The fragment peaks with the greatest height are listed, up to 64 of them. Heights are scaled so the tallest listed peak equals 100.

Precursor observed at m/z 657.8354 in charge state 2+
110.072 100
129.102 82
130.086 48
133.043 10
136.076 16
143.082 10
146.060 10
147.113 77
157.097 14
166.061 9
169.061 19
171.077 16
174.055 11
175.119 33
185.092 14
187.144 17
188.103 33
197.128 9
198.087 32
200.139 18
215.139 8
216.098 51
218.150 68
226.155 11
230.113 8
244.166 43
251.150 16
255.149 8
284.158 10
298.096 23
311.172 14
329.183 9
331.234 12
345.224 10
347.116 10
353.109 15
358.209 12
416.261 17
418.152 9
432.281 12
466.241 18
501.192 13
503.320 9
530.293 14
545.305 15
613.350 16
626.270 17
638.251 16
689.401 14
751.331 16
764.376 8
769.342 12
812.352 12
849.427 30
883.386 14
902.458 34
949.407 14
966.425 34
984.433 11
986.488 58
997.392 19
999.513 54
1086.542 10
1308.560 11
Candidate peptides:
* NTIHC(cam)WATIAK, 99%
Modified residues: carbamidomethylation on C5; Elemental formula: C58H91N17O16S; Calculated mass: 1313.6550 Da; Matched intensity: 62%; Bonds covered: 9 of 10; From protein: ADP/ATP translocase (LOC118279039, A0A2H1WC32); Measured neutral mass: 1313.656 Da
Peaks accounted for: imm. H (110.07); y1-18 (129.10); y1-17 (130.09); imm. C(cam) (133.04); y1 (147.11); internal TI-28 (187.14); a2 (188.10); internal TI-18 (197.13); b2-18 (198.09); y2-18 (200.14); internal TI (215.14); b2 (216.10); y2 (218.15); internal IH (251.15); internal HC(cam) (298.10); b3-18 (311.17); b3 (329.18); y3 (331.23); internal C(cam)W (347.12); internal C(cam)WA (418.15); y4 (432.28); b4 (466.24); y5 (503.32); b5 (626.27); y6 (689.40); b6 (812.35); y7 (849.43); b7 (883.39); b8-18 (966.43); b8 (984.43); y8 (986.49)

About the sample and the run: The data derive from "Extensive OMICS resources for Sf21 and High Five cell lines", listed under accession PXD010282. Species in the dataset: Spodoptera frugiperda and Trichoplusia ni. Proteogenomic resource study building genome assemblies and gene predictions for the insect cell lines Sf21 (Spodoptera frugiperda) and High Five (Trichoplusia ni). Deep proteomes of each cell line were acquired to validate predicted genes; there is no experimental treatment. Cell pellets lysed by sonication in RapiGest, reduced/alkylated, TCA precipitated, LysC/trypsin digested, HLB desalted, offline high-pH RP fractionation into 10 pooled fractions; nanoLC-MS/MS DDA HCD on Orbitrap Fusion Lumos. Recorded for this sample: strain: Sf21; material: cells; extract: tryptic peptides, high pH reversed-phase prefractionated; method: MaxQuant Andromeda peak list, HCD FTMS. Enzymatic digestion was performed using trypsin. Processing: isotope clusters collapsed and converted to charge 1; other peaks left as measured.